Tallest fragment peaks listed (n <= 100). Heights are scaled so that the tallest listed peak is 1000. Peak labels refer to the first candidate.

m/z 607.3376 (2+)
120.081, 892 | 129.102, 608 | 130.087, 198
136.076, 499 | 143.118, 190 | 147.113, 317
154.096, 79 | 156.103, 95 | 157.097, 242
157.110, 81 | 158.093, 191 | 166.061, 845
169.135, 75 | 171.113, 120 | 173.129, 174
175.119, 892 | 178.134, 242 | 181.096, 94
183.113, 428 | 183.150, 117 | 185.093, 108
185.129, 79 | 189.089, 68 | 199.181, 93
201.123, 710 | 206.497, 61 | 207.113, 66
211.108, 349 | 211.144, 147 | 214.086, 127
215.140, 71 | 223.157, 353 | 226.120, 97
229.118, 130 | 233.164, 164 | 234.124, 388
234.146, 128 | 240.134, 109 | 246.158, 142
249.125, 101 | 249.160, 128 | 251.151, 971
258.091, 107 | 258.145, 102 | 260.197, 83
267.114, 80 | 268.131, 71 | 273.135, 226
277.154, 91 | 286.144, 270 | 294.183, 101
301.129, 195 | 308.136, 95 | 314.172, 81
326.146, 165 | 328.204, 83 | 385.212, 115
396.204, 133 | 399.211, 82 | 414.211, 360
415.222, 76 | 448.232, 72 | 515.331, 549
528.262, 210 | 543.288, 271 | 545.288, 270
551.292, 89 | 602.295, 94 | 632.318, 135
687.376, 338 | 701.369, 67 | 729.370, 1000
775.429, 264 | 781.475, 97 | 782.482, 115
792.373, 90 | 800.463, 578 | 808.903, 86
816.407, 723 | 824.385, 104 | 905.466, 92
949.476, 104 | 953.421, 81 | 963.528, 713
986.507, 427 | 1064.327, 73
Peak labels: 175.119: y1+; 515.331: y4+; 687.376: y6+; 800.463: y7+; 963.528: y8+; 251.151: b2+; 414.211: b3+; 157.110: y1-H2O+; 158.093: y1-NH3+; 396.204: b3-H2O+; 223.157: a2+; 136.076: imm. Y
Candidate: IHYIGDLVQR
Confidence: confident
Molecular formula: C55H88N16O15
Theoretical neutral mass: 1212.6615 Da
Precursor error: -0.7 ppm
Explained intensity: 28%
Cleavages seen: 5 of 9
From protein: DNA-directed RNA polymerase subunit alpha (rpoA, B4F1K9)
Protein positions: 275-284
Taxon: Proteus mirabilis
Peptide ends: one end was not made by the enzyme
Residues whose order the peaks leave open: I1-H2, G5-D6, L7-Q9

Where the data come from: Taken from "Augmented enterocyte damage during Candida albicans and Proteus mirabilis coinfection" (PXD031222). Species in the dataset: Candida albicans and Proteus mirabilis HI4320. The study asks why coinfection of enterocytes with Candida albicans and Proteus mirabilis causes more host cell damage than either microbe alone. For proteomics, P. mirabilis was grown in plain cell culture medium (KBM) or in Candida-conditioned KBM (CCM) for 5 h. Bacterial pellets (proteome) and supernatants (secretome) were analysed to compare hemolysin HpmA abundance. The sample: strain: HI4320; medium: KBM cell culture medium; treatment: none (unconditioned medium); time: 5 h. The peptides result from digestion with trypsin. MS/MS acquired on Q Exactive HF.